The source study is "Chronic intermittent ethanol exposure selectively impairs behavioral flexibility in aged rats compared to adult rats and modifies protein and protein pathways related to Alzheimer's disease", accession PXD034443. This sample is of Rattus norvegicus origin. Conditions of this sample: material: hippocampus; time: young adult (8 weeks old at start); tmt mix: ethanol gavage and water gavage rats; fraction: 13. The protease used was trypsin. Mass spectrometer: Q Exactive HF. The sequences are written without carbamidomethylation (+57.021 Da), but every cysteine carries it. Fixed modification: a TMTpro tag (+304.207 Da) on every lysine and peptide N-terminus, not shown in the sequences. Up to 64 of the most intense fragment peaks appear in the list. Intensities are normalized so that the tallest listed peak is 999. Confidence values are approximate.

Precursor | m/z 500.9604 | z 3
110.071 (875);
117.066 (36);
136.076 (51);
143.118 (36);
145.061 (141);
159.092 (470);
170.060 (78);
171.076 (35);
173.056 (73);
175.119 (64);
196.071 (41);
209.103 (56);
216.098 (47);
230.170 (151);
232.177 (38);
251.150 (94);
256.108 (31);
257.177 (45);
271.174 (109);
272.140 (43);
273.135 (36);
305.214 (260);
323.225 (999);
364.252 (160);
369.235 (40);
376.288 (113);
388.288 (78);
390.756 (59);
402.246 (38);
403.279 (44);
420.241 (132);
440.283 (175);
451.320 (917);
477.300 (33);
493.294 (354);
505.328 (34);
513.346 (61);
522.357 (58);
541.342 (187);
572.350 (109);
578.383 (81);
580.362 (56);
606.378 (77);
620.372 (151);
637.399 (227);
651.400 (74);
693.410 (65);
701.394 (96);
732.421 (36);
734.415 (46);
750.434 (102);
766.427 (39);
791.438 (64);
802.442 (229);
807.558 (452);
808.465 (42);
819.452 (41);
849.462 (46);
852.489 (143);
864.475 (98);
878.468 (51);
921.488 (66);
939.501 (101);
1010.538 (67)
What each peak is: 159.092 [Imm-W] | 305.214 [intact tag] | 451.320 [y1] | 493.294 [b2] | 578.383 [a3] | 606.378 [b3] | 620.372 [y2-NH3] | 637.399 [y2] | 693.410 [b4] | 732.421 [b5-H2O] | 734.415 [y3-NH3] | 750.434 [b5] | 791.438 [y4-NH3] | 808.465 [y4] | 864.475 [b6] | 878.468 [y5-NH3]
Ranked matches:
  TSISGNWK: almost certain
Modifications: only the fixed ones
Chemical formula: C55[13C]14H111N13[15N]4O19
Precursor error: +0.0 ppm
Share of listed intensity explained: 34%
Backbone bonds with an ion: 6 of 7
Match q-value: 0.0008